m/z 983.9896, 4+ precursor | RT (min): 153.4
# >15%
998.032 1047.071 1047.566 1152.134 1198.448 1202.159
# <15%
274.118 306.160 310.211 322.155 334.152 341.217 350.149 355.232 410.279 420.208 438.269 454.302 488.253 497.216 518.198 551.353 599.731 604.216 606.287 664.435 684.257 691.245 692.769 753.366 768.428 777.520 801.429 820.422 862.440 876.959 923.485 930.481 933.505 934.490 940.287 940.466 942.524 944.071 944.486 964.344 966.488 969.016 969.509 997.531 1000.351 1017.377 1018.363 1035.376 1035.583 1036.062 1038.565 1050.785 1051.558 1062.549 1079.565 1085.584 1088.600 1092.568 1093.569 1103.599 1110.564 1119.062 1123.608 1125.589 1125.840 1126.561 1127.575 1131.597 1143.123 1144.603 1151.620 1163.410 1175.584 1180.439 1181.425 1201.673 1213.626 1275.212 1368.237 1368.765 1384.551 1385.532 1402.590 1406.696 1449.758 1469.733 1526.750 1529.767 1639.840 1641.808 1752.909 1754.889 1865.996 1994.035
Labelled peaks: {"420.208": "y4", "606.287": "y5", "753.366": "y6", "1469.733": "y11", "1526.750": "y12", "1639.840": "y13", "820.422": "y13²⁺", "1752.909": "y14", "876.959": "y14²⁺", "1865.996": "y15", "933.505": "y15²⁺", "969.016": "y16²⁺", "1994.035": "y17", "997.531": "y17²⁺", "1047.071": "y18²⁺", "1103.599": "y19²⁺", "1152.134": "y20²⁺", "768.428": "y20³⁺", "1201.673": "y21²⁺", "1275.212": "y22²⁺", "1368.237": "y23²⁺", "1449.758": "y24²⁺", "1110.564": "y28³⁺", "604.216": "b5", "691.245": "b6", "964.344": "b8", "1035.376": "b9", "1198.448": "b10", "1384.551": "b11", "1038.565": "y18-NH3²⁺", "1143.123": "y20-H2O²⁺", "1017.377": "b9-H2O", "1018.363": "b9-NH3", "1180.439": "b10-H2O", "1181.425": "b10-NH3", "274.118": "int SW", "306.160": "int WF-CO", "310.211": "int VPI", "322.155": "int YW-CO", "334.152": "int WF", "341.217": "int IVGA", "350.149": "int YW", "355.232": "int GAIL", "438.269": "int PIVGA", "497.216": "int YWF", "551.353": "int PIVGAI", "998.032": "y17²⁺ isotope", "1047.566": "y18²⁺ isotope"}
Best match: NNSC[+57.0215]QSSWAYWFVPIVGAILIGFLYRHFWADSK
Estimated confidence: 99%
Not ruled out: -
Mods: carbamidomethylation on C4; Formula: C188H262N46O46S; Calculated monoisotopic mass: 3931.9297 Da; Mass error: -0.1 ppm; Bonds covered: 20 of 32; Organism: Mus musculus

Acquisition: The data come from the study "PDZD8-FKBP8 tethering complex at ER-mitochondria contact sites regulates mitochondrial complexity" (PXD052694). Organism of origin: Mus musculus. Conditions of this sample: strain: Neuro2a; material: cells; genotype: Pdzd8-V5-TurboID knock-in; treatment: biotin; dose: 50 µM; time: 30 min; medium: DMEM complete; extract: streptavidin-enriched biotinylated peptides. Digested with trypsin. Acquisition was done on Q Exactive.